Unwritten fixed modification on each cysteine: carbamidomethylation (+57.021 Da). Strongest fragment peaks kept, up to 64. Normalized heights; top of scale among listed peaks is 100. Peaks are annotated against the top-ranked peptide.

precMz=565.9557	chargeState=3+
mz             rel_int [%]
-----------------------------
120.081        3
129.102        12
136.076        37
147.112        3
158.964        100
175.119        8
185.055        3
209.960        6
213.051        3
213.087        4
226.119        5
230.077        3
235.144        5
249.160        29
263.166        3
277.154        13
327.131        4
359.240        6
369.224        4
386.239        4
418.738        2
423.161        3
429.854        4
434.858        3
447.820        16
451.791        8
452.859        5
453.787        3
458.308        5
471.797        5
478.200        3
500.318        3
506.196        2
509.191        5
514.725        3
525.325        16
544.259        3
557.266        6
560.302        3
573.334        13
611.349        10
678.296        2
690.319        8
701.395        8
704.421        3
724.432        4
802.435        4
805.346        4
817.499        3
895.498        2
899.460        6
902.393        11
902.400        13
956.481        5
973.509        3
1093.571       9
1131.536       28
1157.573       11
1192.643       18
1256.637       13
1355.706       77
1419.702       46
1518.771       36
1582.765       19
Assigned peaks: [(175.119, "y1 +R"), (369.224, "y3 +PP"), (525.325, "y4 +R"), (263.166, "y4 2+"), (1157.573, "y9"), (1256.637, "y10 +V"), (1419.702, "y11 +Y"), (1582.765, "y12 +Y"), (277.154, "b2 +IY"), (1093.571, "y9-CH4SO"), (1192.643, "y10-CH4SO"), (1355.706, "y11-CH4SO"), (1518.771, "y12-CH4SO"), (249.160, "a2"), (136.076, "imm. Y")]
Sequences that fit:
1. IYYVQEM[+15.9949]IDRPPR (99%)
Elemental formula: C76H118N20O22S | Calculated mass: 1694.8450 Da | Precursor mass error: +0.1 ppm | Backbone bonds with an ion: 7 of 12 | Protein match: Lysine biosynthesis enzyme (lysX2, A0A060HKA9) | Residues: 168-180 | Neutral mass: 1694.845 Da | Order taken from the database: Q5-D9

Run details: organism=Nitrososphaera viennensis EN76. Recorded for this sample: strain: EN76; material: membrane fraction; medium: freshwater medium with ammonium chloride and pyruvate; setting: continuous bioreactor culture; extract: n-dodecyl-beta-D-maltoside solubilised membrane proteins, gel bands. Peptides were generated by digestion with trypsin. MS instrument: Q Exactive HF. Fragment m/z values are singly charged equivalents where a charge could be assigned, and as recorded otherwise.